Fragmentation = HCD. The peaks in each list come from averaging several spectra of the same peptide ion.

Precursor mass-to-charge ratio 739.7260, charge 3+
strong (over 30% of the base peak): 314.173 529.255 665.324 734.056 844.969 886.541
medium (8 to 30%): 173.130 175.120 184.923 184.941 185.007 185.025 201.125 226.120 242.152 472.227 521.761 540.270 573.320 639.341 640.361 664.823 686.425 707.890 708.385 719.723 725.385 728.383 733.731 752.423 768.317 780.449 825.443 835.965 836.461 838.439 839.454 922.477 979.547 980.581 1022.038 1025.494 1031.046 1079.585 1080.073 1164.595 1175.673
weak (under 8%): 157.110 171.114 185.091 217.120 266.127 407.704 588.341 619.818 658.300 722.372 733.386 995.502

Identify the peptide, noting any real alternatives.
RAWDEREVPVGAVLVHNNR
Match probability: 99%

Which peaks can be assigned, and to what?
y1-18 = 157.110, internal-AV = 171.114, y1 = 175.120, b6^2+ = 407.704, b7^2+ = 472.227, b8^2+ = 521.761, b4 = 529.255, y4 = 540.270, y11^2+ = 588.341, b10^2+ = 619.818, y5 = 639.341, b5 = 658.300, b13^2+ = 733.386, precursor-18^3+ = 733.731, precursor-17^3+ = 734.056, y6 = 752.423, y14^2+ = 780.449, y15-18^2+ = 835.965, y15-17^2+ = 836.461, y15^2+ = 844.969, y9 = 979.547, b18^2+ = 1022.038, b8-17 = 1025.494, y18^2+ = 1031.046, y11 = 1175.673

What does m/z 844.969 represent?
The signal at m/z 844.969 is annotated y15^2+: the last 15 residues (EREVPVGAVLVHNNR), charge 2+.

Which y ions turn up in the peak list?
y1, y4, y5, y6, y9, y11, y14, y15 and y18.